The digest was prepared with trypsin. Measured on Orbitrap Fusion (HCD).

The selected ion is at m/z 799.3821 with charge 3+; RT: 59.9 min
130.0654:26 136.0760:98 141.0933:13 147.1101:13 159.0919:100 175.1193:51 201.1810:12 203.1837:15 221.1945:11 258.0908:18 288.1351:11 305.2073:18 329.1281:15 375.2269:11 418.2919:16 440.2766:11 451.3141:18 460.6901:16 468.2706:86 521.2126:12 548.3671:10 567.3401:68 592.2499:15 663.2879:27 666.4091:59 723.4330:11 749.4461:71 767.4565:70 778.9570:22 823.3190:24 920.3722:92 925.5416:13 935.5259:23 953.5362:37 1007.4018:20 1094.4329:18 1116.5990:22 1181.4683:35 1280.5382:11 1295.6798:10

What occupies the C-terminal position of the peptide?
Arginine, R.

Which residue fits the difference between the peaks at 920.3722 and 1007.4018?
The two peaks differ by 87.0296; this matches serine (S), residue mass 87.0320.

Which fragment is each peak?
136.0760 = imm. Y, 159.0919 = imm. W, 175.1193 = y1+, 258.0908 = int PC[Carbamidomethyl], 288.1351 = int TW, 329.1281 = int PC[Carbamidomethyl]A, 440.2766 = a1+, 460.6901 = y8++, 468.2706 = b1+, 521.2126 = y4+, 567.3401 = b2+, 592.2499 = y5+, 663.2879 = y6+, 666.4091 = b3+, 749.4461 = b4-H2O+, 767.4565 = b4+, 823.3190 = y7+, 920.3722 = y8+, 925.5416 = a5+, 935.5259 = b5-H2O+, 953.5362 = b5+, 1007.4018 = y9+, 1094.4329 = y10+, 1116.5990 = b6+, 1181.4683 = y11+, 1280.5382 = y12+

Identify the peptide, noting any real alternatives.
1. [iTRAQ8plex]-YVVTWYVSSSPC[Carbamidomethyl]AAC[Carbamidomethyl]ADR [0.99]

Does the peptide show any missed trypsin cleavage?
No missed cleavages.

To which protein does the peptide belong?
mRNA(cytosine(6666)) deaminase (APOBEC2, A0A8D0XF77), residues 117 to 134; number of other genes with the same peptide: 3.

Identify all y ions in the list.
y1, y4, y5, y6, y7, y8, y9, y10, y11 and y12.

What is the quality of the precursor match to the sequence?
The expected m/z is 799.3821, making the error 0.0 ppm.